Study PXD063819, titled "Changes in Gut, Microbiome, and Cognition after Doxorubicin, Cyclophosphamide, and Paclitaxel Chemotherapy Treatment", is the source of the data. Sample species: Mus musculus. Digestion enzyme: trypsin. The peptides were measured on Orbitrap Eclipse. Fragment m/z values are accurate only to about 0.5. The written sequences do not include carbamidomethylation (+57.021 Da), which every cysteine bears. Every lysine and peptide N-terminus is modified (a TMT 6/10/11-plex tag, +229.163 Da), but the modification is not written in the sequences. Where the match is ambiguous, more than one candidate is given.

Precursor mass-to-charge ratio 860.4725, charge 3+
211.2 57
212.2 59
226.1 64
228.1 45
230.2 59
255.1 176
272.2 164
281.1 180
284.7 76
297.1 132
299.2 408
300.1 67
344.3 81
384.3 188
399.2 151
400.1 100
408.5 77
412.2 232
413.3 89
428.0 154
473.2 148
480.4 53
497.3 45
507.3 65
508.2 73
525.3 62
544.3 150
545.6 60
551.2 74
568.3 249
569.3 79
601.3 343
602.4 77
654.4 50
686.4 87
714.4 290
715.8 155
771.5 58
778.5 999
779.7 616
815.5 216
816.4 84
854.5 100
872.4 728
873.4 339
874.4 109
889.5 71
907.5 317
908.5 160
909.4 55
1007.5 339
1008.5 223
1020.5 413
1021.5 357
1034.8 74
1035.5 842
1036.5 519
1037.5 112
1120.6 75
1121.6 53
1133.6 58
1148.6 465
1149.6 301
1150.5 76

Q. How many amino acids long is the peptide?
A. Residues: 23.

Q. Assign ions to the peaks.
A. y2 +PR (272.2), y6 (568.3), y6++ (284.7), y8 +PL (778.5), y9 +E (907.5), y10 +L (1020.5), y11 +I (1133.6), b1 +N (344.3), b2 +E (473.2), b3 +A (544.3), b4 +G (601.3), b5 +L (714.4), b6 +T (815.5), b7 +G (872.4), b8 +Y (1035.5), b9 +I (1148.6), y2-NH3 (255.1), y6-NH3 (551.2), y9-H2O (889.5), b13-H2O++ (771.5), a5 (686.4), y6 isotope (569.3), b4 isotope (602.4), y8 isotope (779.7), b6 isotope (816.4), b7 isotope (873.4), y9 isotope (908.5), b8 isotope (1036.5), b9 isotope (1149.6)

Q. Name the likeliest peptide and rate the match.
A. NEAGLTGYIPSNILEPLPAGAPR 99%

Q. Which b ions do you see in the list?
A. b1, b2, b3, b4, b5, b6, b7, b8 and b9.

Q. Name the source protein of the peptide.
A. Epidermal growth factor receptor kinase substrate 8-like protein 3 (Eps8l3, Q91WL0), residues 498 to 520.

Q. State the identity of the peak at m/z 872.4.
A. It is b7 at m/z 872.4: the first 7 residues (NEAGLTG), charge 1+.